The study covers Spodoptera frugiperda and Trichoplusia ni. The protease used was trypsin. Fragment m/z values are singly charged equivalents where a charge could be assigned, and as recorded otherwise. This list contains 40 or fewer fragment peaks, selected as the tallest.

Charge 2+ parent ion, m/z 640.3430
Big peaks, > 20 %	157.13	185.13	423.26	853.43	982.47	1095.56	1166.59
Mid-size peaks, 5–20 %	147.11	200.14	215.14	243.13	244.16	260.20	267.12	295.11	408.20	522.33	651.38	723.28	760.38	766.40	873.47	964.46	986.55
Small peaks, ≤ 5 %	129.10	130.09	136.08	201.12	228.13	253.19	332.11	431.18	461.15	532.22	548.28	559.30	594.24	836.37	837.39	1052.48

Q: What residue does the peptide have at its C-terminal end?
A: Lysine, written K.

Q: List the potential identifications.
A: LAIESDEVYLK
Match probability: 0.99

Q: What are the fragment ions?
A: {"129.10": "y1-H2O", "130.09": "y1-NH3", "136.08": "Y immonium", "147.11": "y1", "157.13": "a2", "185.13": "b2", "215.14": "internal IE-CO", "243.13": "internal IE", "260.20": "y2", "332.11": "internal ESD", "423.26": "y3", "431.18": "internal SDEV", "461.15": "internal ESDE", "522.33": "y4", "548.28": "y9++", "651.38": "y5", "766.40": "y6", "853.43": "y7", "964.46": "y8-H2O", "982.47": "y8", "1095.56": "y9", "1166.59": "y10"}

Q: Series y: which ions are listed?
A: y1, y2, y3, y4, y5, y6, y7, y8, y9 and y10.